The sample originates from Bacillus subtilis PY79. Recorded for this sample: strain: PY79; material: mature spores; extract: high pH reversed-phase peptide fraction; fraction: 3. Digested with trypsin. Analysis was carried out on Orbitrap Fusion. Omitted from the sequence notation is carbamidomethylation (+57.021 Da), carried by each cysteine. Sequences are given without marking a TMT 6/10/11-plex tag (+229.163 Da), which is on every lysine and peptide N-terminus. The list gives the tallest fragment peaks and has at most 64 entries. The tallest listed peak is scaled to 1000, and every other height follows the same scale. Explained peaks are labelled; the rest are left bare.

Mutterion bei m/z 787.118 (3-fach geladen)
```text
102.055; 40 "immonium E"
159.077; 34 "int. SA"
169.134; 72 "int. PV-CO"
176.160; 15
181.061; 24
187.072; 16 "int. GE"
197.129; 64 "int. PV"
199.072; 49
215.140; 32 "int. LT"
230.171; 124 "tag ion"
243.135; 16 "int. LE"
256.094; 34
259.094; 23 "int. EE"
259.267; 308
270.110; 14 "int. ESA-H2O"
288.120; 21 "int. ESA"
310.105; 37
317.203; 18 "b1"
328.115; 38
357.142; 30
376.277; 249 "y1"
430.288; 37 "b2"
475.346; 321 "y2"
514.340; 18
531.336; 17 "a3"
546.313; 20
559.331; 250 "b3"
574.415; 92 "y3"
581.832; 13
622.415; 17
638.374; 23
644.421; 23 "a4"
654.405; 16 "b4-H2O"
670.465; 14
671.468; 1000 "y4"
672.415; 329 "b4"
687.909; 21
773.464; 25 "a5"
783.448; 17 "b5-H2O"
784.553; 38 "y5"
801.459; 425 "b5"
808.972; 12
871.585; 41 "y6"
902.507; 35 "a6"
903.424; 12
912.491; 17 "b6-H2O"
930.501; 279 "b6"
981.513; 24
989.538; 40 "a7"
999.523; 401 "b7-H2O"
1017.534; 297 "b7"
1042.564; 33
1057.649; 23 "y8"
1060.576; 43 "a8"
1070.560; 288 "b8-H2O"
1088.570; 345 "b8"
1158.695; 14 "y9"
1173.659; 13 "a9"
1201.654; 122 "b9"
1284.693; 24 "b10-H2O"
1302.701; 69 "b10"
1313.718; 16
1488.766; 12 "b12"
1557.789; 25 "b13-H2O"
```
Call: SLEIEESALTGESIPVVK 99%
PTMs: only the fixed ones; Elemental formula: C99[13C]8H181N21[15N]2O35; Monoisotopic mass: 2358.3300 Da; Backbone bonds with an ion: 16 of 17; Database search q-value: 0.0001; Source protein: Calcium-transporting ATPase (yloB, O34431); Species: Bacillus subtilis; Order not fixed by the main ion series: G11-E12